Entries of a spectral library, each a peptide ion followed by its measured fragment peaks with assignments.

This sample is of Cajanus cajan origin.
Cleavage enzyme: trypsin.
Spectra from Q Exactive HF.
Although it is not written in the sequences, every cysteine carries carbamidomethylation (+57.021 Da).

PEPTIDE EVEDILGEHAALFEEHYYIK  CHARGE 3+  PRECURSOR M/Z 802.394
130.086|8 = y1-NH3;136.076|18 = Y immonium;147.113|15 = y1;156.102|6;175.119|8;183.113|53;199.072|6;199.180|7
201.123|100 = a2;211.107|28 = b2-H2O;223.539|40;223.553|12;223.563|9;223.573|8;227.066|6 = ED-H2O internal;229.118|22 = b2
245.077|49 = ED internal;260.197|8 = y2;267.108|7 = EH internal;302.553|11;324.129|8 = GEH internal;340.150|17 = b3-H2O;358.160|8 = b3;376.116|8
395.168|7 = GEHA internal;423.259|19 = y3;437.214|6 = LGEH internal;455.176|33 = b4-H2O;466.204|8;508.252|6;575.352|7;579.289|15
586.324|13 = y4;612.343|8;642.782|6;688.434|8;692.367|5;723.382|6 = y5;724.317|7;760.879|7 = y12(2+)
780.858|14;787.503|7;852.424|8 = y6;853.911|20 = y14(2+);865.406|6;877.900|6;910.457|14 = y15(2+);910.953|21 = y15(2+) M+1
914.516|8;915.506|7;950.568|7;951.566|8;981.469|15 = y7;982.440|7;1001.540|25;1002.542|34
1053.455|6;1114.613|6;1115.625|15;1128.540|30 = y8;1241.620|14 = y9;1312.656|29 = y10;1383.693|21 = y11;2032.395|5
ID confidence: 0.99

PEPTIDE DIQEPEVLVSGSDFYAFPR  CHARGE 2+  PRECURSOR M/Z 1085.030
138.055|3;175.119|8 = y1;199.108|9 = EP-CO internal;201.123|47 = a2;212.103|3;213.160|3 = VL internal;227.103|34 = EP internal;229.118|26 = b2
230.113|6 = QE-CO internal;240.098|7 = QE-H2O internal;241.082|15;246.145|8;255.145|3 = y2-NH3;258.109|45 = QE internal;270.144|2;272.171|19 = y2
298.176|3;302.580|11;326.171|43 = PEV internal;338.135|7;339.167|3 = b3-H2O;355.162|3 = QEP internal;357.177|28 = b3;387.188|3
399.187|4;409.209|3;419.240|14 = y3;437.204|4;439.256|17 = PEVL internal;441.197|8;455.213|2 = EPEV internal;486.219|16 = b4
490.276|8 = y4;511.324|19;512.327|24;538.323|8 = PEVLV internal;554.281|10;566.243|3 = b5-NH3;583.269|2 = b5;585.286|2
653.343|11 = y5;671.323|3 = y12-NH3(2+);712.314|3 = b6;781.595|4;800.410|44 = y6;811.383|3 = b7;915.436|6 = y7;962.548|6
1002.469|7 = y8;1059.490|38 = y9;1146.522|100 = y10;1146.668|3;1224.592|3;1245.590|61 = y11;1340.662|3 = y12-H2O;1358.672|62 = y12
1457.744|21 = y13;1586.794|6 = y14;1587.776|3;1665.827|4 = y15-H2O;1683.837|100 = y15;1795.872|3;1812.876|9 = y16;1813.878|11 = y16 M+1
ID confidence: 0.99